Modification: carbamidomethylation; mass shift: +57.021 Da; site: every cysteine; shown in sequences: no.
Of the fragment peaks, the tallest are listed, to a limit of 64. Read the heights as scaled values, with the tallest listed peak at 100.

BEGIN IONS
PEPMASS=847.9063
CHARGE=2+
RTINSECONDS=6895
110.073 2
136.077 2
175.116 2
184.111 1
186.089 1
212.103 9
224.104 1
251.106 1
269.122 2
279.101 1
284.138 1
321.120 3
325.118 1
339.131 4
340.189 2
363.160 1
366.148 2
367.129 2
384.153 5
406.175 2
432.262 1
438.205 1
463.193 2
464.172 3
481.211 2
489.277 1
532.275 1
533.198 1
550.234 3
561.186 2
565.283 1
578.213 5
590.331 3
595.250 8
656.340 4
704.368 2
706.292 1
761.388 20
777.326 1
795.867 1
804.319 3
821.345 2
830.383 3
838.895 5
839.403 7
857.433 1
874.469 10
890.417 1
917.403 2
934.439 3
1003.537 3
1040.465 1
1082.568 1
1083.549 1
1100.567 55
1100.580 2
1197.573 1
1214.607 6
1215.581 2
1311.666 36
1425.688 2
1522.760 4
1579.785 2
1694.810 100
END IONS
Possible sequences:
* DGPNPNPEIGNTGGLSR [near certain]
Calculated monoisotopic mass: 1693.8020 Da
Share of listed intensity explained: 86%
Measured neutral mass: 1693.798 Da
Peak labels:
| m/z | ion |
|---|---|
| 175.116 | y1 +R |
| 432.262 | y4 +GLS |
| 489.277 | y5 +G |
| 590.331 | y6 +T |
| 704.368 | y7 +N |
| 761.388 | y8 +G |
| 874.469 | y9 +I |
| 1100.567 | y11 +PE |
| 1214.607 | y12 +N |
| 1311.666 | y13 +P |
| 656.340 | y13^2+ |
| 1425.688 | y14 +N |
| 1522.760 | y15 +P |
| 1579.785 | y16 +G |
| 384.153 | b4 |
| 481.211 | b5 +P |
| 595.250 | b6 +N |
| 821.345 | b8 +PE |
| 934.439 | b9 +I |
| 857.433 | y9-NH3 |
| 1082.568 | y11-H2O |
| 1083.549 | y11-NH3 |
| 1197.573 | y12-NH3 |
| 367.129 | b4-NH3 |
| 463.193 | b5-H2O |
| 464.172 | b5-NH3 |
| 578.213 | b6-NH3 |
| 804.319 | b8-NH3 |
| 917.403 | b9-NH3 |
| 838.895 | prec-H2O^2+ |
| 839.403 | prec-NH3^2+ |
| 1694.810 | prec |
| 212.103 | int(PN) |
| 269.122 | int(GPN) |
| 340.189 | int(PEI) |

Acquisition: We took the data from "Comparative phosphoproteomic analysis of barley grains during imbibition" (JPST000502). Conditions of this sample: organism: Hordeum vulgare; strain: Golden Promise; material: embryo; extract: phosphopeptide enrichment (HAMMOC, titania). Enzyme used for proteolysis: trypsin. Instrument for these spectra: TripleTOF 5600.